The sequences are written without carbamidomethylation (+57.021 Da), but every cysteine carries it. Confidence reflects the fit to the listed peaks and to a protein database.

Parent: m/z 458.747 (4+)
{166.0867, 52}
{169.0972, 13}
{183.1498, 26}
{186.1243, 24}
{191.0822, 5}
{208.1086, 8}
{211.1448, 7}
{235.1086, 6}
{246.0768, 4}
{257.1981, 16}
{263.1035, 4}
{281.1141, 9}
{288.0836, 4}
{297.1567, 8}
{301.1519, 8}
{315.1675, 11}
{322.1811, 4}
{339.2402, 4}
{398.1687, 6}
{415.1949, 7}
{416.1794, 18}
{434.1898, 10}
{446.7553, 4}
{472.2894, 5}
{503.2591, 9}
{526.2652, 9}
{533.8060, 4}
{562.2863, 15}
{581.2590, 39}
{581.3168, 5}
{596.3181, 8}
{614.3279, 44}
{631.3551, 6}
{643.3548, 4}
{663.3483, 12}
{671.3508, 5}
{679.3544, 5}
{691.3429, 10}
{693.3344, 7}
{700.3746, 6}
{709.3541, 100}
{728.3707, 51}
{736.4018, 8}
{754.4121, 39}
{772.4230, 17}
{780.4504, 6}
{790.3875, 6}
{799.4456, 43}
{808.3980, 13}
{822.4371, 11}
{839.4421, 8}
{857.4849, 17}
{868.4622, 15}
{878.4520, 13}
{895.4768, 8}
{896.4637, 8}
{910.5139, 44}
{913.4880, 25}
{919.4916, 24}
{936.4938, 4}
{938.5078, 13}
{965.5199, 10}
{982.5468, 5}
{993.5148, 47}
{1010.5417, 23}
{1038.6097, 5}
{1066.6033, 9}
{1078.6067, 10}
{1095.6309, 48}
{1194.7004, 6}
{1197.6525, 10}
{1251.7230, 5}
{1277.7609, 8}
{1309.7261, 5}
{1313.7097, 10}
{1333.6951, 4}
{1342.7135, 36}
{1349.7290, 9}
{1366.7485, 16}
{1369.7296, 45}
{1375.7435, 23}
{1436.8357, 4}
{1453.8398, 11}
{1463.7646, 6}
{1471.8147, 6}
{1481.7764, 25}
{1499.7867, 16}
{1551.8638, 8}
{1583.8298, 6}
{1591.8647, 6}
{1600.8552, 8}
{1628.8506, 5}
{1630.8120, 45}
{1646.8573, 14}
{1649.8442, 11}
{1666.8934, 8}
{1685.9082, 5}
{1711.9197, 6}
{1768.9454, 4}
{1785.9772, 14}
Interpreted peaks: 166.0867 -> y1; 281.1141 -> y2; 581.2590 -> y5; 709.3541 -> y6; 822.4371 -> y7; 919.4916 -> y8; 581.3168 -> y10(2+); 1646.8573 -> y14; 186.1243 -> b2; 315.1675 -> b3; 671.3508 -> b6; 799.4456 -> b7; 913.4880 -> b8; 1010.5417 -> b9; 1251.7230 -> b11; 1436.8357 -> b13; 1551.8638 -> b14; 1666.8934 -> b15; 263.1035 -> y2-18; 691.3429 -> y6-18; 1628.8506 -> y14-18; 169.0972 -> b2-17; 297.1567 -> b3-18; 895.4768 -> b8-18; 896.4637 -> b8-17; 993.5148 -> b9-17; 643.3548 -> a6; 982.5468 -> a9; 288.0836 -> int. GDD; 301.1519 -> int. KGD; 339.2402 -> int. PIK; 415.1949 -> int. EER; 416.1794 -> int. KGDD
Ranked matches: {"GKEERAKNPIKKGDDF": "almost certain, 99%"}
Chemical formula: C79H130N24O26; Protein match: 32 kDa beta-galactoside-binding lectin lec-3 (lec-3, Q09581); Location: 78-93; Precursor neutral mass: 1830.959 Da

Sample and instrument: The sample under study is from Caenorhabditis elegans. Protease for the digest: chymotrypsin.